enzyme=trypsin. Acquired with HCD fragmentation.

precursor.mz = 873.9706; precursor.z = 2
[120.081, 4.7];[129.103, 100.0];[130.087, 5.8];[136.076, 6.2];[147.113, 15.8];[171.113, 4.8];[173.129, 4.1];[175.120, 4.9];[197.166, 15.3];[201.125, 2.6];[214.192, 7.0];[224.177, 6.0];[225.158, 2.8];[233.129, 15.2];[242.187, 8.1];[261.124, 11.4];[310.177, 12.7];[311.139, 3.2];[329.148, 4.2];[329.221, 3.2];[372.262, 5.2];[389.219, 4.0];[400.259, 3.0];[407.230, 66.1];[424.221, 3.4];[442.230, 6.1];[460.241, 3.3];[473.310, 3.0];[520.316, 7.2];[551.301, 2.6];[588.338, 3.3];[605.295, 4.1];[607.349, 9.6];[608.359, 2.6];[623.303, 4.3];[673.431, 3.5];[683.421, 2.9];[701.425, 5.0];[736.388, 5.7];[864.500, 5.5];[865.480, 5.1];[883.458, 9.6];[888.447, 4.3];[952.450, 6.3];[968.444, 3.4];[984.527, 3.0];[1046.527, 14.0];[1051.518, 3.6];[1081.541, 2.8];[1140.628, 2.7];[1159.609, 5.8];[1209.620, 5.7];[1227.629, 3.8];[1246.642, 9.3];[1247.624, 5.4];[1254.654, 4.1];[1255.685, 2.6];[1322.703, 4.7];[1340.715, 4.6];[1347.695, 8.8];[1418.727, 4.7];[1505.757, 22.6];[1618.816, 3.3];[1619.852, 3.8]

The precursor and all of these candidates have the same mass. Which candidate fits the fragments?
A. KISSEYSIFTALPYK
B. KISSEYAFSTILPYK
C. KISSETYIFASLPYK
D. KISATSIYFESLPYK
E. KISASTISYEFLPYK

Final answer: D, KISATSIYFESLPYK.

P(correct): 0.99
Matched peaks:
mz,ion
120.081,imm. F
129.103,y1-H2O+
130.087,y1-NH3+
136.076,imm. Y
147.113,y1+
173.129,internal IS-CO
201.125,internal IS
214.192,a2+
224.177,b2-H2O+
225.158,b2-NH3+
233.129,internal PY-CO
242.187,b2+
261.124,internal PY
310.177,y2+
311.139,internal YF
329.221,b3+
372.262,a4+
389.219,y3-H2O+
400.259,b4+
407.230,y3+
442.230,y7++
520.316,y4+
588.338,b6+
607.349,y5+
673.431,a7+
701.425,b7+
736.388,y6+
883.458,y7+
1046.527,y8+
1159.609,y9+
1209.620,b11-H2O+
1227.629,b11+
1246.642,y10+
1322.703,b12-H2O+
1340.715,b12+
1347.695,y11+
1418.727,y12+
1505.757,y13+